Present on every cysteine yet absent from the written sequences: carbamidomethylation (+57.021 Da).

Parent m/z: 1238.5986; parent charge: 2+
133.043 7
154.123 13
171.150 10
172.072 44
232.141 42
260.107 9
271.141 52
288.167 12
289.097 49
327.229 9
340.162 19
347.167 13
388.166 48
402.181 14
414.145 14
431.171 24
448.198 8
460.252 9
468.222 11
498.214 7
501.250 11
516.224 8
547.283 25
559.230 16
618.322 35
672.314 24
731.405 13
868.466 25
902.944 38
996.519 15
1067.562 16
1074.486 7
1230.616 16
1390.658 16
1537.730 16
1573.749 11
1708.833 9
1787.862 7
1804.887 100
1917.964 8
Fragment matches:
- 133.043: imm. C(cam)
- 172.072: b1
- 232.141: y2
- 260.107: int VC
- 271.141: b2
- 289.097: int CQ
- 347.167: y3
- 388.166: int VCQ
- 402.181: int CQL
- 414.145: b3-NH3
- 431.171: b3
- 460.252: y4
- 501.250: int VCQL
- 547.283: y5
- 559.230: b4
- 618.322: y6
- 672.314: b5
- 731.405: y7
- 868.466: y8
- 902.944: y16^2
- 996.519: y9
- 1067.562: y10
- 1230.616: y11
- 1390.658: y12
- 1537.730: y13
- 1787.862: y16-NH3
- 1804.887: y16
- 1917.964: y17
Putative IDs:
- (+43.01)-QVCQLPGLFCYAQHIASIDGR (90%)
Modifications: carbamylation on the N-terminus
Theoretical neutral mass: 2475.1787 Da
Cleavages seen: 17 of 20
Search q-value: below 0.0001
Source protein: Mitochondrial carrier homolog 2 (Mtch2, Q791V5)
Precursor neutral mass: 2475.183 Da

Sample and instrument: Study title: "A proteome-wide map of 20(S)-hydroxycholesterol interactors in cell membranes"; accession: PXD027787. Taxon: Mus musculus. Sample conditions: strain: NIH3T3; material: cell lysate; extract: biotinylated 20(S)-hydroxycholesterol probe pulldown. The enzyme used for digestion was trypsin. Fragment ions were generated by HCD.